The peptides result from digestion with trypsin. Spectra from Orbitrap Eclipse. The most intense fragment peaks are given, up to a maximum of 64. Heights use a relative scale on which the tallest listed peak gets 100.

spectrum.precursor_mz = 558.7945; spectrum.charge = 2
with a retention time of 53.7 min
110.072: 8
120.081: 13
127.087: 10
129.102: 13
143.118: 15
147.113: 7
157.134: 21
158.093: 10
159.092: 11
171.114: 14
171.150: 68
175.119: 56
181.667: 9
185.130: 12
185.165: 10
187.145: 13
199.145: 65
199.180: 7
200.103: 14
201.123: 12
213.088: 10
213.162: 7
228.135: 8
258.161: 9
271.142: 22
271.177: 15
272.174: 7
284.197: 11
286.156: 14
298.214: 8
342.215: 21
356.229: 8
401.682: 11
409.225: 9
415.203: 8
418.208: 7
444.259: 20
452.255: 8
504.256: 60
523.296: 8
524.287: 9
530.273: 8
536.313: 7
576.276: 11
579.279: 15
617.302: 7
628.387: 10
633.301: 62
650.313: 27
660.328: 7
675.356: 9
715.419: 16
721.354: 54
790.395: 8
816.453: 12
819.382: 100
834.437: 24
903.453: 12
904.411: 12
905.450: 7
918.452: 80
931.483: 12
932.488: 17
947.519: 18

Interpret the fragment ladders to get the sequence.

Given a precursor m/z of 558.7945 and a charge of 2+, the neutral mass equals 1115.574 Da.

The y-ion series, read from the C-terminus, with a start of 19.018 (water plus a proton):
y1 175.119: +156.101 = R
y ion 504.256: +329.137 = a gap, not read here
y ion 633.301: +129.045 = E
y ion 819.382: +186.081 = W
y ion 918.452: +99.070 = V
Intact peptide (MH+) less the final y ion: 198.13 = maybe V + V

Reading the b ions from the N-terminus, with a proton (1.007) as the start:
b2 199.145: +198.138 = maybe V + V
b3 298.214: +99.069 = V

So far the sequence reads [gap 198.138]VWE[gap 329.137]R, with masses in place of the unread parts.

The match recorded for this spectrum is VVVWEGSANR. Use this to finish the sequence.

VV accounts for the 198.138 gap (calc. 198.137).
GSAN accounts for the 329.137 gap (calc. 329.134).
Total: 1115.572 Da calculated, 1115.574 Da from the precursor.

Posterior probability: 99%
Peak labels:
y1	175.119
y5	504.256
y6	633.301
y7	819.382
y8	918.452
b2	199.145
b3	298.214
y1-17	158.093
y7-17^2	401.682
a2	171.150
internal VW-28	258.161
internal VW	286.156
internal VWE	415.203
Imm-W	159.092
Another precursor seems to contribute: AVLLAASESTR, 2+, precursor 559.31. Ions: b2 171.114, b3 284.197, y5 579.279, y6 650.313, y7 721.354, y8 834.437, y9 947.519